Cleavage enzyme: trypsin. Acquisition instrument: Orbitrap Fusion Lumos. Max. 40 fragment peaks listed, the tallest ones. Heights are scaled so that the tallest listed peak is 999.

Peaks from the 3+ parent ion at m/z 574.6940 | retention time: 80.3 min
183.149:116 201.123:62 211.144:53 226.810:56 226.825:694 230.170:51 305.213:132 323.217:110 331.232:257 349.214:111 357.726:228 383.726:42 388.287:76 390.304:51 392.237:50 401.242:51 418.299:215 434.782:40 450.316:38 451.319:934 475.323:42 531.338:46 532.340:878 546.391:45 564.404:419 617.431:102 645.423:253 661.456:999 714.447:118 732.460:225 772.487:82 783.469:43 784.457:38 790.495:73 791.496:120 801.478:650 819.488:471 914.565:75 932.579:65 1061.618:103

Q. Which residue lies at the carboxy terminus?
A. The residue is lysine (K).

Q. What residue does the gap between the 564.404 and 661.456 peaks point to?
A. The gap is 97.052, which matches proline (P), residue mass 97.053.

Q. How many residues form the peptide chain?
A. Residues: 10.

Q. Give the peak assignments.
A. y1 (451.32), y2 (564.40), y3 (661.46), y3²⁺ (331.23), y4 (790.50), b1 (418.30), b2 (532.34), b3 (645.42), b4 (732.46), b5 (819.49), b6 (932.58), b7 (1061.62), y2-H2O (546.39), y4-H2O (772.49), b4-H2O (714.45), b5-H2O (801.48), b6-H2O (914.57), a1 (390.30), a3 (617.43), a5 (791.50), internal PL-CO (183.15), internal IS (201.12), internal PL (211.14), internal ISSI (401.24), intact tag (305.21)

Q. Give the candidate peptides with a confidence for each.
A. [TMTpro]-INISSIEPLK[TMTpro]
Conf.: 99%

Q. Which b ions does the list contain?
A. b1, b2, b3, b4, b5, b6 and b7.

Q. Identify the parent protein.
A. AsmA-like C-terminal domain-containing protein (Bd2199, Q6ML23), residues 342 to 351.